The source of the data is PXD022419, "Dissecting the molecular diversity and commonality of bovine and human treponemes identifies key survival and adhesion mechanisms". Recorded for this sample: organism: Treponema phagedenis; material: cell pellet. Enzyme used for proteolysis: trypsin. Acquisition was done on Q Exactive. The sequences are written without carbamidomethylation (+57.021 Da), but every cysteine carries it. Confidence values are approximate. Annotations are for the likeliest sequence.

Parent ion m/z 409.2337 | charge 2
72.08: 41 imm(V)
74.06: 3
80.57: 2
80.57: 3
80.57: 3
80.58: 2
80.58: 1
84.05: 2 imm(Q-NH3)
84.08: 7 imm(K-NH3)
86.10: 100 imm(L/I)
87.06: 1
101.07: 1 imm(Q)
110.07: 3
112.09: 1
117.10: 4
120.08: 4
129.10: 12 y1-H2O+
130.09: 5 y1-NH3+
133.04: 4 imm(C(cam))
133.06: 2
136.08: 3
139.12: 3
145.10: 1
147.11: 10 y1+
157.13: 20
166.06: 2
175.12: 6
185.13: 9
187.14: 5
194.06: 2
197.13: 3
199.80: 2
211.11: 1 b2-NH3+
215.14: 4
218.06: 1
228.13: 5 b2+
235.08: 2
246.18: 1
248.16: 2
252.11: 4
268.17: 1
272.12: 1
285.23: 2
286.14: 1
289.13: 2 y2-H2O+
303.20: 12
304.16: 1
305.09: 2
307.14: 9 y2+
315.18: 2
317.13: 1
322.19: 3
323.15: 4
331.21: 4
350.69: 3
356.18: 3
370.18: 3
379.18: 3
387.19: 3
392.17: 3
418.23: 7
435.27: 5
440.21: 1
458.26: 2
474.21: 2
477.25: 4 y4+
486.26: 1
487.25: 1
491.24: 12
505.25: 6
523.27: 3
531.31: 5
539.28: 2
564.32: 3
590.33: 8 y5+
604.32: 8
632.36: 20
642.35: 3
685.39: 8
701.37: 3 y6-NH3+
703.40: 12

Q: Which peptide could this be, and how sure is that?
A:
- VQLGICK, probability 0.90

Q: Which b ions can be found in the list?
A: b2.

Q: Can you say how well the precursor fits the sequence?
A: Since the calculated m/z is 409.2337, the error works out to +0.1 ppm.

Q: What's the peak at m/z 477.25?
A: mz=477.25; ion=y4+; description=the last 4 residues (GICK), charge 1+